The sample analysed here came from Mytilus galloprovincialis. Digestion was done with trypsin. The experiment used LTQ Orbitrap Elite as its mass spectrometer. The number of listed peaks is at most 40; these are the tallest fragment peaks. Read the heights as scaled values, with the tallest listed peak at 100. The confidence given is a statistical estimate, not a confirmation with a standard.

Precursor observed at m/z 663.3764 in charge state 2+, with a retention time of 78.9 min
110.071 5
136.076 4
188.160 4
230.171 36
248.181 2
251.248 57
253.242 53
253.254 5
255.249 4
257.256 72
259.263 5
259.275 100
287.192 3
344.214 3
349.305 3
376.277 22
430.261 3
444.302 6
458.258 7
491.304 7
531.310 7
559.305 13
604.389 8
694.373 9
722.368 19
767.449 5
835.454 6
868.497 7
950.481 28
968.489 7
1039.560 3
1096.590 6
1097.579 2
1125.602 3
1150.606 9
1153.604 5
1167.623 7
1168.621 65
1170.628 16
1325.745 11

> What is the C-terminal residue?
Lysine [K].

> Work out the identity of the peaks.
y1 376.277, y2 491.304, y3 604.389, y4 767.449, y5 868.497, y7 1039.560, b1 287.192, b2 344.214, b3 458.258, b4 559.305, b5 722.368, b6 835.454, b7 950.481, a3 430.261, a4 531.310, a5 694.373, precursor 1325.745, imm(Y) 136.076, tag ion 230.171

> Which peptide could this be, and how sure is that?
[+229.1629]-GGNTYLDK[+229.1629]
Conf.: near certain